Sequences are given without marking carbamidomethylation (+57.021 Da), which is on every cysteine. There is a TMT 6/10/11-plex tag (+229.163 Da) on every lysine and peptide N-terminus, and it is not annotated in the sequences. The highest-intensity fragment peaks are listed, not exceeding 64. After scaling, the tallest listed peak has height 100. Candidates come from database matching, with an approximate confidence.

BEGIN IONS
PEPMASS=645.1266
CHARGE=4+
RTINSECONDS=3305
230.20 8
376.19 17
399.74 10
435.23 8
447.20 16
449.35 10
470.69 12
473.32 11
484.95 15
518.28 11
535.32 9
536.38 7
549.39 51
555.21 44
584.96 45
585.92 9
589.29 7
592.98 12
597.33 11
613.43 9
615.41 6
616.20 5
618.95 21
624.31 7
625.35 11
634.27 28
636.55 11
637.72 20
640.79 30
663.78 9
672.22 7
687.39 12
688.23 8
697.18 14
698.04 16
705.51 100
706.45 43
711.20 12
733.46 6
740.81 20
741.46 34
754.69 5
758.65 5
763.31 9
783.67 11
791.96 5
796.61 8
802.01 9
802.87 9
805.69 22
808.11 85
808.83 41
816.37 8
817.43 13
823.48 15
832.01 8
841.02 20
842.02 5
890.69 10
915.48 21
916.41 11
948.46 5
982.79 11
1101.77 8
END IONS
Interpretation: ERVPSVAEAPQLRPAGTAAAK (99%)
Theoretical neutral mass: 2576.4804 Da
Mass error: -1.2 ppm
Cleavages seen: 12 of 20
Protein match: KN motif and ankyrin repeat domain-containing protein 2 (KANK2, Q63ZY3)
Location: 536-556
Stretches of unproven order: E1-V3, P4-S5, P10-Q11, L12-R13, P14-T17
Assignments:
376.19,y1
399.74,b5++
447.20,y2
449.35,b6++
470.69,y12+++
484.95,b7++
518.28,y3
549.39,b8++
555.21,b13+++
584.96,b9++
589.29,y4
592.98,y10++
597.33,b3-NH3
640.79,parent-H2O++++
663.78,b17+++
672.22,y5-H2O
697.18,b11++ or y12-NH3++
705.51,y12++
711.20,b4 or b19+++
805.69,y14++
841.02,y15++
890.69,y16++
915.48,y8
916.41,y8 isotope
982.79,y18++

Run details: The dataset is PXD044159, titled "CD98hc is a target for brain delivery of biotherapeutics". Species of origin: Homo sapiens. Digested with trypsin. The fragmentation method was CID, and the measurements were made on Orbitrap Fusion. Low-resolution MS/MS; allow 0.5 m/z on fragment masses.